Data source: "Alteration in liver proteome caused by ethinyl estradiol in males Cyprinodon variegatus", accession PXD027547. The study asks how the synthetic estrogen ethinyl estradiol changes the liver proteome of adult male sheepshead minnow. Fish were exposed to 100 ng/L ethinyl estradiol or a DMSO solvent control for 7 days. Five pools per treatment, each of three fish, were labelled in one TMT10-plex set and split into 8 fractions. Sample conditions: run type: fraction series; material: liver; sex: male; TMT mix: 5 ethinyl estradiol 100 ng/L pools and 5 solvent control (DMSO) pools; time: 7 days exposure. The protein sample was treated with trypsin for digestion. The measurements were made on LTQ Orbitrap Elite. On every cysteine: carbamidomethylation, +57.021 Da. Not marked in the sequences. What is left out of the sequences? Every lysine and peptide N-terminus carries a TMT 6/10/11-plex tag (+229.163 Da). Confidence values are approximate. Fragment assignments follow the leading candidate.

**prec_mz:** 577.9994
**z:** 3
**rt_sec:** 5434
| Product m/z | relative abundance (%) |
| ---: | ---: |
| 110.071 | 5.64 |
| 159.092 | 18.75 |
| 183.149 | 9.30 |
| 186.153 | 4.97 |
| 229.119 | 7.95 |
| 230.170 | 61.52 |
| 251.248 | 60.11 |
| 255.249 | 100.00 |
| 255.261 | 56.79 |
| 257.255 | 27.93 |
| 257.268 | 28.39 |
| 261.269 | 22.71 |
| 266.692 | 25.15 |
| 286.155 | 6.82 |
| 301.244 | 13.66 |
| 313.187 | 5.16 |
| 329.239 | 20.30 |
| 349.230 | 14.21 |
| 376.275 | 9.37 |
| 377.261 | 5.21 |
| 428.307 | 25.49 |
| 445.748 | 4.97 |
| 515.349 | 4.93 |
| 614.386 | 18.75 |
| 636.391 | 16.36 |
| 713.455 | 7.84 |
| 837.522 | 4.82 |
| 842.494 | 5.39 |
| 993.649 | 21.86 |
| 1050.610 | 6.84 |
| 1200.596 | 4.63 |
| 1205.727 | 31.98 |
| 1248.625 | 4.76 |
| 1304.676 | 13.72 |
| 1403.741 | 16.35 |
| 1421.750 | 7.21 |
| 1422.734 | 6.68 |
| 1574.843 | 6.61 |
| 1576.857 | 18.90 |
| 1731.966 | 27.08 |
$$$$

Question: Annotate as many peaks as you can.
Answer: y_2++ +KR (266.692) | y_5++ +END (445.748) | y_8 +WVE (1304.676) | y_9 +V (1403.741) | b_1 +V (329.239) | b_2 +V (428.307) | b_3 +W (614.386) | b_4 +V (713.455) | b_5 +E (842.494) | y_2-NH3 (515.349) | a_1 (301.244) | imm. W (159.092) | intact tag (230.170)

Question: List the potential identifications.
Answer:
* VVWVEENDKR (confidence 0.99)

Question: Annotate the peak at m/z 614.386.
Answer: m/z 614.386: b_3, the first 3 residues (VVW), charge 1+.